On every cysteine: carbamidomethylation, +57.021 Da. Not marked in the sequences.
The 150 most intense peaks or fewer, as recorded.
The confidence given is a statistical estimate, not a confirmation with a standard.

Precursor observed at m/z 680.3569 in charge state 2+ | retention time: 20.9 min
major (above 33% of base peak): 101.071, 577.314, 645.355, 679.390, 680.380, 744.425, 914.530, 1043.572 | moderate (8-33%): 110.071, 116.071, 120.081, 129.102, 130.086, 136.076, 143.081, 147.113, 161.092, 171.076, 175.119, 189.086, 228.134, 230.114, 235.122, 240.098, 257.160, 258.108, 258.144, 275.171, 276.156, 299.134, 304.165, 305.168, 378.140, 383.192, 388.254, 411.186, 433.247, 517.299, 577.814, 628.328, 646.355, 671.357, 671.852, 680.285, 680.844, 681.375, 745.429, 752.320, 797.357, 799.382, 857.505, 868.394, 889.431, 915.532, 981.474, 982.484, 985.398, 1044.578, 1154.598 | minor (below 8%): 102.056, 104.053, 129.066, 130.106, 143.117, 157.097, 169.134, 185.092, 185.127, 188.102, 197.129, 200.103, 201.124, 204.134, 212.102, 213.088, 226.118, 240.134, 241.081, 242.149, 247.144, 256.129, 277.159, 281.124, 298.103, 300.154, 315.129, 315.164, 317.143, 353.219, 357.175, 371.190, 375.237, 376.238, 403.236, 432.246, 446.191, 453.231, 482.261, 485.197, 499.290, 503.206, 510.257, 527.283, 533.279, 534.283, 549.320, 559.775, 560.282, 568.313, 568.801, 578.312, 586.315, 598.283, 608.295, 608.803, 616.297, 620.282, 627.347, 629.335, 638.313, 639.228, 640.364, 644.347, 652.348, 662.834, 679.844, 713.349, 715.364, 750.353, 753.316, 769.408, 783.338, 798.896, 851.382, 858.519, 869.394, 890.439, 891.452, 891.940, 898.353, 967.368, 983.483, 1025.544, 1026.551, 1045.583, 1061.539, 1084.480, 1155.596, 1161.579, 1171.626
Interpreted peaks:
| m/z | ion |
|---|---|
| 101.071 | Imm-Q |
| 102.056 | Imm-E |
| 129.102 | y1-18 |
| 130.086 | y1-17 |
| 130.106 | y1-18 isotope |
| 147.113 | y1 |
| 161.092 | a2 |
| 171.076 | b2-18 |
| 189.086 | b2 |
| 212.102 | internal TQ-18 |
| 228.134 | internal VQ |
| 230.114 | internal TQ |
| 240.098 | internal QE-18 |
| 242.149 | internal LQ |
| 257.160 | y2-18 |
| 258.108 | internal QE |
| 258.144 | y2-17 |
| 275.171 | y2 |
| 299.134 | b3-18 |
| 300.154 | internal EGL |
| 315.129 | internal QEG |
| 317.143 | b3 |
| 357.175 | internal VQE |
| 371.190 | internal QEL |
| 388.254 | y3 |
| 446.191 | b4 |
| 485.197 | b5-18 |
| 499.290 | y4-18 |
| 503.206 | b5 |
| 517.299 | y4 |
| 577.314 | y10-18^2+ |
| 577.814 | y10-18^2+ isotope |
| 578.312 | y10-18^2+ 2nd isotope |
| 586.315 | y10^2+ |
| 598.283 | b6-18 |
| 616.297 | b6 |
| 627.347 | y5-18 |
| 628.328 | y5-17 |
| 629.335 | y5-17 isotope |
| 645.355 | y5 |
| 646.355 | y5 isotope |
| 671.357 | precursor-18^2+ |
| 715.364 | b7 |
| 744.425 | y6 |
| 745.429 | y6 isotope |
| 857.505 | y7 |
| 914.530 | y8 |
| 915.532 | y8 isotope |
| 1025.544 | y9-18 |
| 1026.551 | y9-18 isotope |
| 1043.572 | y9 |
| 1044.578 | y9 isotope |
| 1045.583 | y9 2nd isotope |
| 1154.598 | y10-17 |
| 1155.596 | y10-17 isotope |
| 1171.626 | y10 |
Match: STQEGLVQELQK
How sure: very high
Modifications: none
Calculated mass: 1358.7042 Da
Mass error: -3.6 ppm
Intensity explained: 54%
Bonds covered: 10 of 11
Taxon: Homo sapiens

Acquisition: Sample species: Homo sapiens. Sample details: run type: fraction series; strain: Hep3B; material: cells; health: hepatocellular carcinoma; method: Q Exactive, data-dependent LC-MS/MS; fraction: fraction 21. Frag. method: HCD.